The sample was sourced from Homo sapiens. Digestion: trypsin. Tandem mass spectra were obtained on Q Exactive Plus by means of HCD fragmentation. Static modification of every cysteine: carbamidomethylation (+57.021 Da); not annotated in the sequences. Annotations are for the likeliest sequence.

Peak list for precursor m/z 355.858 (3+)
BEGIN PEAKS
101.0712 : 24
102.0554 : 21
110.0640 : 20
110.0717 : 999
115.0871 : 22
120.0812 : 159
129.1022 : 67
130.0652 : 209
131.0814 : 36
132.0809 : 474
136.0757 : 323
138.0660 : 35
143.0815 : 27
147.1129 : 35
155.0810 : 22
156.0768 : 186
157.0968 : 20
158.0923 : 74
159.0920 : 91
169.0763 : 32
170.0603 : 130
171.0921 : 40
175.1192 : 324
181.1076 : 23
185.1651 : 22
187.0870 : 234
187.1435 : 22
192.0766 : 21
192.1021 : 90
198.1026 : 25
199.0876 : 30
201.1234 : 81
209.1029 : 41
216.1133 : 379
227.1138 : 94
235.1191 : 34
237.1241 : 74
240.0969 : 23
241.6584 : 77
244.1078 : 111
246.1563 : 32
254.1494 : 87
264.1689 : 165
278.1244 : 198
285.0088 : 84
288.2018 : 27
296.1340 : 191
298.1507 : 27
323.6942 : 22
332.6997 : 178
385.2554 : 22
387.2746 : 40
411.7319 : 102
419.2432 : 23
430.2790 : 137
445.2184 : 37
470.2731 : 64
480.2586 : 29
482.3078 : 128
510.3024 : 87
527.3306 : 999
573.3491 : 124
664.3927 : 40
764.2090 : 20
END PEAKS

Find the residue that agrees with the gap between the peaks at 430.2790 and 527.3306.
The gap amounts to 97.0516; the matching residue is proline (P) at residue mass 97.0528.

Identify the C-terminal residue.
Arginine, R.

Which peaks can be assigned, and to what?
175.1192: y1 +R | 430.2790: y4 +GVV | 527.3306: y5 +P | 264.1689: y5(2+) | 664.3927: y6 +H | 332.6997: y6(2+) | 411.7319: y8(2+) +SA | 244.1078: b2 +GW | 158.0923: y1-17 | 510.3024: y5-17 | 216.1133: a2 | 129.1022: internal GV-28 | 155.0810: internal PG | 157.0968: internal GV | 181.1076: internal AH-28 | 209.1029: internal AH | 235.1191: internal HP | 254.1494: internal PGV | 278.1244: internal SAH-18 | 296.1340: internal SAH | 110.0717: imm H | 159.0920: imm W

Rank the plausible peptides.
#1 GWSAHPGVVR (99%)

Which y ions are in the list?
y1, y4, y5, y6 and y8.

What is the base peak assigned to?
m/z 110.0717 corresponds to imm H, i.e. the immonium ion of histidine.

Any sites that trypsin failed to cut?
The peptide contains none.

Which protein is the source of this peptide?
Aldehyde dehydrogenase family 16 member A1 (ALDH16A1, Q8IZ83), residues 92 to 101.